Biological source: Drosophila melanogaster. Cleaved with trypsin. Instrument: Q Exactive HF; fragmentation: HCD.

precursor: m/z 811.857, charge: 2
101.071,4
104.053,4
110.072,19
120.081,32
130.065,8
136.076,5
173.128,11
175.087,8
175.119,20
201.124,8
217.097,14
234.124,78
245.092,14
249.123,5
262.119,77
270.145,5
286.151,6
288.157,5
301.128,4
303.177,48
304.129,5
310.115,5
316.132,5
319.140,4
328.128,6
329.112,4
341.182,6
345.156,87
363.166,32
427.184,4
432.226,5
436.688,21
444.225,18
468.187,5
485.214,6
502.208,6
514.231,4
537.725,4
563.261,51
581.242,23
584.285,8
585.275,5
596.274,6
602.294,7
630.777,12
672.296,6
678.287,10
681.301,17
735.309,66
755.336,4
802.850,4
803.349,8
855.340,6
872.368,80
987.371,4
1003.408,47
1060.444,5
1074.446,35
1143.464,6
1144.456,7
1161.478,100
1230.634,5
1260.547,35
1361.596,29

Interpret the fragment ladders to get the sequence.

Neutral mass 1621.699 Da (precursor m/z 811.857, 2+).

y ions, from the C-terminus, starting at water plus a proton (19.018):
y1 175.119: +156.101 = R
y2 303.177: +128.058 = Q
y4 563.261: +260.084 = a gap, perhaps E + M
y5 678.287: +115.026 = D
y6 735.309: +57.022 = G
y7 872.368: +137.059 = H
y8 1003.408: +131.040 = M
y9 1074.446: +71.038 = A
y10 1161.478: +87.032 = S
y11 1260.547: +99.069 = V
y12 1361.596: +101.049 = T
Going from the last y ion to the whole peptide (MH+): 261.11 = a gap, perhaps F + N

b ions, from the N-terminus, starting at a proton (1.007):
b2 262.119: +261.112 = a gap, perhaps F + N
b3 363.166: +101.047 = T
b ion 1060.444: +697.278 = a gap of unknown composition

What the steps support is <261.112>TVSAMHGD<260.084>QR; they leave the rest open.

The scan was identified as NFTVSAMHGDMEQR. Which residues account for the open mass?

Gap 261.112 -> NF (261.111)
Gap 260.084 -> ME (260.083)
Whole peptide: calculated 1621.698 Da, measured 1621.699.

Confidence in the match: very high, 99%
Peak identities:
101.071: Imm-Q
104.053: Imm-M
110.072: Imm-H
120.081: Imm-F
173.128: internal TV-CO
175.119: y1+
201.124: internal TV
234.124: a2+
245.092: b2-NH3+
249.123: internal FT
262.119: b2+
270.145: internal TVS-H2O
286.151: y2-NH3+
288.157: internal TVS
303.177: y2+
310.115: internal HGD
345.156: b3-H2O+
363.166: b3+
436.688: y7++
444.225: b4-H2O+
502.208: y8++
537.725: y9++
563.261: y4+
581.242: y10++
602.294: b6-H2O+
630.777: y11++
672.296: y12-H2O++
678.287: y5+
681.301: y12++
735.309: y6+
802.850: p-H2O++
803.349: p-NH3++
855.340: y7-NH3+
872.368: y7+
1003.408: y8+
1060.444: b10+
1074.446: y9+
1143.464: y10-H2O+
1144.456: y10-NH3+
1161.478: y10+
1260.547: y11+
1361.596: y12+